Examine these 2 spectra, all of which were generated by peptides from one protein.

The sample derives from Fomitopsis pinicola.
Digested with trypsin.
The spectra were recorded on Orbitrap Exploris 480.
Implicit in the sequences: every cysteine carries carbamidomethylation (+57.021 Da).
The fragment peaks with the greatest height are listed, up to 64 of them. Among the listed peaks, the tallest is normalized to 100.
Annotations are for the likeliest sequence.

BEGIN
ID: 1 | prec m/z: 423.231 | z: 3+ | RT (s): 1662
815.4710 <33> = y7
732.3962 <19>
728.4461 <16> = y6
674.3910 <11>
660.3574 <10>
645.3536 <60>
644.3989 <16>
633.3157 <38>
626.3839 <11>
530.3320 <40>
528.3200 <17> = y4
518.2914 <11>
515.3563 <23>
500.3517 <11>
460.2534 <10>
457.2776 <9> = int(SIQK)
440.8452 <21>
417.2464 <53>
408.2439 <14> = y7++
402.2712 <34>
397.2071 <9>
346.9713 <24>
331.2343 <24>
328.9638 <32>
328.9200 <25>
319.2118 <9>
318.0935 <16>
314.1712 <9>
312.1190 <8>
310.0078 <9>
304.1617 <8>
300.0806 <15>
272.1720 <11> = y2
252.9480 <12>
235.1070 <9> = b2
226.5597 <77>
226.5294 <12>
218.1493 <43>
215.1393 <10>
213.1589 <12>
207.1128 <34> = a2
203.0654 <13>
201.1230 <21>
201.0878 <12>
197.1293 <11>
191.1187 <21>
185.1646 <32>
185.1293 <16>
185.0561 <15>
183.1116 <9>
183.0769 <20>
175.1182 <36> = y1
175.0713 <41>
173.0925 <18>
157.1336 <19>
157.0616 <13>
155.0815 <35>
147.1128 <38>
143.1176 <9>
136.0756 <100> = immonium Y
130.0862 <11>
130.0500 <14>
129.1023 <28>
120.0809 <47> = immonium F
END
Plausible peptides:
1) YAAFSSIQKPR	99%
Likely also present: DSDILER, charge 2, m/z 424.21; its peaks: b2 203.0654, y2 304.1617, b3 318.0935, y3 417.2464, y4 530.3320, y5 645.3536

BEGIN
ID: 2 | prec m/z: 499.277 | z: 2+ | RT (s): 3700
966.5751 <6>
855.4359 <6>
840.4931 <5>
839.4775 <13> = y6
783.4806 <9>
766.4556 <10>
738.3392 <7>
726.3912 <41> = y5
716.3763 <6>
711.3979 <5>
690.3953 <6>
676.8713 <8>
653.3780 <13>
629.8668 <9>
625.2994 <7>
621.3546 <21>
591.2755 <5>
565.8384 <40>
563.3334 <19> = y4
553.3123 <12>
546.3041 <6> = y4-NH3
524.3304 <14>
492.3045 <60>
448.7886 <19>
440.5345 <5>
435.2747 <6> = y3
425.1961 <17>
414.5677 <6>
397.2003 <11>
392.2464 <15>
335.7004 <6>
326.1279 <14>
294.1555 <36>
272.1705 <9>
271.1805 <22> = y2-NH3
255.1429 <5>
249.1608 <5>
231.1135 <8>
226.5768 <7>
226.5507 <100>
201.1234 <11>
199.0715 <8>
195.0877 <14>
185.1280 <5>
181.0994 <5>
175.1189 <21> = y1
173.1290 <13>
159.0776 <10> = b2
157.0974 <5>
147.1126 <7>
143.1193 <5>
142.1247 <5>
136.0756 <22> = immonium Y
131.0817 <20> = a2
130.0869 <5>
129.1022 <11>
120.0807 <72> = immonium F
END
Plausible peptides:
1) SAIYQFLR	98%

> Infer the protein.
Piwi domain-containing protein (FOMPIDRAFT_1111804, S8EIZ4, Fomitopsis schrenkii).

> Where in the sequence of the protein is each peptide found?
YAAFSSIQKPR (465-475), SAIYQFLR (488-495).

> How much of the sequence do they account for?
Coverage: 19 of 718 residues, 3%.